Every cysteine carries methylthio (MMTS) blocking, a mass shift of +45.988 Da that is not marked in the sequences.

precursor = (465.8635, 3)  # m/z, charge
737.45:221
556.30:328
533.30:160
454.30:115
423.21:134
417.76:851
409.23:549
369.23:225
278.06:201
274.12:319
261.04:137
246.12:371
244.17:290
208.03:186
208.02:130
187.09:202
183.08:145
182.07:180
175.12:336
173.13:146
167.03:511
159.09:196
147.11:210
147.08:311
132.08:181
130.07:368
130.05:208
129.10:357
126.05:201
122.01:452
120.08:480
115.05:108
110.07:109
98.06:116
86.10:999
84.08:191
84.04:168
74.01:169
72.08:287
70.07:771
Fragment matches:
- y1 +R, 175.12
- y3 +PH, 409.23
- y4 +F, 556.30
- y7(2+) +AAM[Oxidation], 423.21
- b2 +CQ, 278.06
- b2-17, 261.04
- a1, 122.01
- immonium P, 70.07
- immonium Q-17, 84.04
- immonium H, 110.07
- immonium F, 120.08
- immonium W, 159.09
Possible identities:
* CQSWAAM[Oxidation]FPHR [0.99]
Modifications: oxidation on M7
Intensity explained: 33%
Protein: Plasminogen (Plg, P20918)
Species: Mus musculus
Order not fixed by the main ion series: C1-Q2, S3-W4, A5-M7, P9-H10

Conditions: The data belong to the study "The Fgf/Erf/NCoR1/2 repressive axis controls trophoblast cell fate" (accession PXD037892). The sample originates from Mus musculus. Recorded for this sample: strain: TSGFP trophoblast stem cell line; material: trophoblast stem cells; genotype: Tbl1x-3xFlag overexpression; treatment: PD0325901; dose: 3 µM; extract: anti-FLAG co-immunoprecipitation of nuclear extract, on-bead digest; method: Q Exactive HF. Proteolysis: trypsin. Fragmentation was done with HCD.